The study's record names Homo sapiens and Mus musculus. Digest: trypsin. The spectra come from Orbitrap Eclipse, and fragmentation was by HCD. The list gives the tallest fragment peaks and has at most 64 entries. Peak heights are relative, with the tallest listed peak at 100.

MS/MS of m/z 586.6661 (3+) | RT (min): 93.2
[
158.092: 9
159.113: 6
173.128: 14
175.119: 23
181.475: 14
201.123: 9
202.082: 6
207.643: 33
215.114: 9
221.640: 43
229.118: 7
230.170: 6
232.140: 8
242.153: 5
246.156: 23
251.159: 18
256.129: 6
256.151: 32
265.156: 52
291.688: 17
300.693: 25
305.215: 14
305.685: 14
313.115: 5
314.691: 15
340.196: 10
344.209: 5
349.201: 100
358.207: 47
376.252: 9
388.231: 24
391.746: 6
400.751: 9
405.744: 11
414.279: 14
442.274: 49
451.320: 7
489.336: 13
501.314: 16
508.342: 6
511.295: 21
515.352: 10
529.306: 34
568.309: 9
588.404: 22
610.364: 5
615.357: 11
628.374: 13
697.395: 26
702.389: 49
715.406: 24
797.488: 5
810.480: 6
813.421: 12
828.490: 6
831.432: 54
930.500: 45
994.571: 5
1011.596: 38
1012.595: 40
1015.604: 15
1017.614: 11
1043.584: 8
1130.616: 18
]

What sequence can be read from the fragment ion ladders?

With a charge of 3+, the precursor at m/z 586.6661 amounts to 1756.976 Da as a neutral molecule.

Take water plus a proton (19.018) as the start and read the y series from the C-terminus:
y1 175.119: +156.101 = R
y2 232.140: +57.021 = G
y(n) 388.231: +156.091 = a gap that fits R, or G + V (order open)
y(n) 501.314: +113.083 = L/I
y(n) 615.357: +114.043 = N
y(n) 702.389: +87.032 = S
y(n) 831.432: +129.043 = E
y(n) 930.500: +99.068 = V
y(n) 1043.584: +113.084 = L/I
y(n) 1130.616: +87.032 = S
From the final y ion to the whole peptide (MH+): 627.37 = a gap (residues unknown)

b series, read from the N-terminus, starting from a proton (1.007):
b1 442.274: +441.267 = H with the terminal +304.21
b2 529.306: +87.032 = S
b3 628.374: +99.068 = V
b4 715.406: +87.032 = S
b5 828.490: +113.084 = L/I

That gives [TMTpro]-HSVSLVESNL<gap 156.091>GR; these steps do not settle the rest. Mass does not tell L from I, so L stands for either.

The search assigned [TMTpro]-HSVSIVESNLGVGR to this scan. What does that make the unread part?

- GV: calculated 156.090, observed 156.091
Its calculated mass is 1756.976 Da, and the precursor gives 1756.976.

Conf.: 0.99
Peak assignments:
mz,ion
158.09,y1-17
173.13,int. SI-28
175.12,y1
201.12,int. SI
202.08,int. SN
215.11,y2-17
221.64,b1(2+)
229.12,int. VE
232.14,y2
251.16,y5(2+)
256.15,b2-18(2+)
265.16,b2(2+)
305.22,tag ion
305.69,b3-18(2+)
314.69,b3(2+)
349.20,b4-18(2+)
358.21,b4(2+)
388.23,y4
405.74,b5-18(2+)
414.28,a1
442.27,b1
501.31,y5
511.30,b2-18
529.31,b2
610.36,b3-18
615.36,y6
628.37,b3
697.40,b4-18
702.39,y7
715.41,b4
810.48,b5-18
813.42,y8-18
828.49,b5
831.43,y8
930.50,y9
1043.58,y10
1130.62,y11